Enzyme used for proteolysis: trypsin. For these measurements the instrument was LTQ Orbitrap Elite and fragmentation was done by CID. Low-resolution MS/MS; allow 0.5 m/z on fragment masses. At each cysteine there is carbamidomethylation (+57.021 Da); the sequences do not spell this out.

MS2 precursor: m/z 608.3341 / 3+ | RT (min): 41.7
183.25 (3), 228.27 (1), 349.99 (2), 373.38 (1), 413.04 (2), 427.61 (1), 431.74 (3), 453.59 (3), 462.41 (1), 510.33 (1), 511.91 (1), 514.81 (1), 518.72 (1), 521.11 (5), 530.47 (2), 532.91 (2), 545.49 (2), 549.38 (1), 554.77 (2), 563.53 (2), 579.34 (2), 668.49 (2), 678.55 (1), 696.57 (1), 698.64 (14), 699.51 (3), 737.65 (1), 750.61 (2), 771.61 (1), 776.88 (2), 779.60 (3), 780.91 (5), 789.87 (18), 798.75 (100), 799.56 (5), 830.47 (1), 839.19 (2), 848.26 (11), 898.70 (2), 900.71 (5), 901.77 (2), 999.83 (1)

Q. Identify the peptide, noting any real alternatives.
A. {"KVPGAFHSVTTPAQVQR": "99%"}

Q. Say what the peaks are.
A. 563.53 b11^2, 698.64 y6, 699.51 y6 iso1, 789.87 y15-H2O^2, 798.75 y15^2, 848.26 y16^2, 900.71 y8, 901.77 y8 iso1

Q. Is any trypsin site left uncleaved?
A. 1 (after K1).

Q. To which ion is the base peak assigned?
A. At m/z 798.75 the ion is y15^2, which denotes the last 15 residues (PGAFHSVTTPAQVQR), charge 2+.